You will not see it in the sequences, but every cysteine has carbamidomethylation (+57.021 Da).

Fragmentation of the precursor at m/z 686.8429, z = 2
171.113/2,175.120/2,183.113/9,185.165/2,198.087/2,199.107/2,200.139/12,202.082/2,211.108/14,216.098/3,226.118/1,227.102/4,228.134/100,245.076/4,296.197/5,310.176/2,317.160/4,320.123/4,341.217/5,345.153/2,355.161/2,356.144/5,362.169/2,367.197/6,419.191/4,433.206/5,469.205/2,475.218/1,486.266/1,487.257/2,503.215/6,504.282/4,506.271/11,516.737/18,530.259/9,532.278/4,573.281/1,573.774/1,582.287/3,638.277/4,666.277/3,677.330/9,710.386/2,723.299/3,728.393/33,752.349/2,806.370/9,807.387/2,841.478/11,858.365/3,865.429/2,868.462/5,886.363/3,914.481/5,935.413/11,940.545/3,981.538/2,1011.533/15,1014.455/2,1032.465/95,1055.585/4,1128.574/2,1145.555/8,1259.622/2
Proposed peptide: LNIPEEFYGYK, firm, 99%
Formula: C66H93N13O19
Calculated monoisotopic mass: 1371.6711 Da
Precursor mass error: +0.1 ppm
Share of listed intensity explained: 64%
Backbone bonds with an ion: 8 of 10
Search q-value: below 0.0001
Protein match: Transcriptional regulator (FurR family) (furR1, O67261)
Position in protein: 113-123
Protein's organism: Aquifex aeolicus
Matched peaks:
* 199.107 = int(PE-28)
* 200.139 = a2
* 211.108 = b2-17
* 227.102 = int(PE)
* 228.134 = b2
* 310.176 = y2
* 341.217 = b3
* 356.144 = int(PEE)
* 367.197 = y3
* 503.215 = int(PEEF)
* 516.737 = y8^2
* 530.259 = y4
* 573.281 = y9^2
* 666.277 = int(PEEFY)
* 677.330 = y5
* 723.299 = int(PEEFYG)
* 806.370 = y6
* 935.413 = y7
* 1014.455 = y8-18
* 1032.465 = y8
* 1145.555 = y9
Further peaks fit a co-eluting peptide: LGFDVIPQENLK, 2+, precursor 686.88. Ions: b2 171.113, b4 433.206, b5 532.278, y6 728.393, y7 841.478, y8 940.545

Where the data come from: Species of origin: Aquifex aeolicus. Shotgun proteomic profiling of the chemolithoautotrophic hyperthermophile Aquifex aeolicus grown on hydrogen, thiosulfate and CO2, to check which carbon fixation enzymes (reverse TCA cycle, putative Wood-Ljungdahl-like pathway) are produced. These two runs are duplicate total-protein extracts prepared with the S-Trap method; there is no experimental contrast. The sample: strain: VF5; material: cells; medium: SME mineral medium with thiosulfate under H2/CO2; time: late exponential phase; extract: total protein extract (5% SDS), S-Trap digestion. Digestion: trypsin. Precursors were fragmented using HCD; instrument: Q Exactive.